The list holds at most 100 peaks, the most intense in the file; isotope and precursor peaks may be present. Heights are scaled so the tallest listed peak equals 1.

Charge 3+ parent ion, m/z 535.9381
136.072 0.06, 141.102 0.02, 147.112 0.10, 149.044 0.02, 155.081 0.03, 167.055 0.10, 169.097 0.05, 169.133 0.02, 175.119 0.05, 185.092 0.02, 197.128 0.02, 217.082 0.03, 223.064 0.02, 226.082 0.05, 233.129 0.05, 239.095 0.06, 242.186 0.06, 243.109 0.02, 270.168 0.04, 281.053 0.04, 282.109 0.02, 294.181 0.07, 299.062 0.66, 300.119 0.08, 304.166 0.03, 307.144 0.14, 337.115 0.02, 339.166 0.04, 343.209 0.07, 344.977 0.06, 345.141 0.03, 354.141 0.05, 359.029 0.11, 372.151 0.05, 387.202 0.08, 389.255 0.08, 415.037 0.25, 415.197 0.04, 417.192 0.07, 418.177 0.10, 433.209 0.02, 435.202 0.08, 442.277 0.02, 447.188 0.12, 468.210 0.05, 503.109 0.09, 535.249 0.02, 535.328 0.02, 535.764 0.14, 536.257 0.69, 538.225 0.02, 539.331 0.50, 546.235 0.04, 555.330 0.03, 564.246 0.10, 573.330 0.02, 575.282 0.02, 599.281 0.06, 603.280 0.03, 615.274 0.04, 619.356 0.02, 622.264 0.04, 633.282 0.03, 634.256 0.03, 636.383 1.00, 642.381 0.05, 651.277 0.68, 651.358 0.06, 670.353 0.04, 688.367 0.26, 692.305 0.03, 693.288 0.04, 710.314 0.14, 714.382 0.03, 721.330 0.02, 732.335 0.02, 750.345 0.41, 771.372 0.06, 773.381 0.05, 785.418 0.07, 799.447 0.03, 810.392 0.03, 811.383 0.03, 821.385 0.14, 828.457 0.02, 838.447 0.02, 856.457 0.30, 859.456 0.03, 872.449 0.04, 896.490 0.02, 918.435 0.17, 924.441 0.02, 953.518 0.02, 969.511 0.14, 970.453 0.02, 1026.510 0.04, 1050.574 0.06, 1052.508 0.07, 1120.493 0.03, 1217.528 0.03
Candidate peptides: {"LKFPSDPAVSEQC[+57.0215]K": "confident, 99%"}
Modified residues: carbamidomethylation on C13; Elemental formula: C70H112N18O23S; Calculated monoisotopic mass: 1604.7868 Da; Share of listed intensity explained: 35%; Backbone bonds with an ion: 11 of 13; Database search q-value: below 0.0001; Protein: Protein kinase domain-containing protein (g.11557, A0A1B6ERU0); Protein positions: 258-271; Measured neutral mass: 1604.792 Da
Ion assignments: 651.277 y5 | 750.345 y6 | 856.457 b8 | 688.367 b6 | 918.435 y8 | 307.144 y2 | 821.385 y7 | 447.188 internal-FPSD | 147.112 y1 | 564.246 y4 | 418.177 y3-NH3 | 435.202 y3 | 300.119 internal-PSD | 389.255 b3 | 785.418 b7 | 417.192 y3-H2O | 242.186 b2 | 468.210 internal-PSDPA | 670.353 b6-H2O | 546.235 y4-H2O | 555.330 b5-H2O | 634.256 y5-NH3 | 1120.493 y10 | 345.141 internal-SEQ | 838.447 b8-H2O | 282.109 internal-PSD-H2O | 732.335 y6-H2O | 828.457 a8

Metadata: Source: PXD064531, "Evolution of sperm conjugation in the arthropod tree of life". The sample: organism: Cuerna striata; material: spermatostyles (pooled from several males); extract: SDS-PAGE gel slice, in-gel tryptic digest; fraction: gel slice 2. The enzyme used for digestion was trypsin. The mass spectrometer used for acquisition was Orbitrap Fusion Lumos.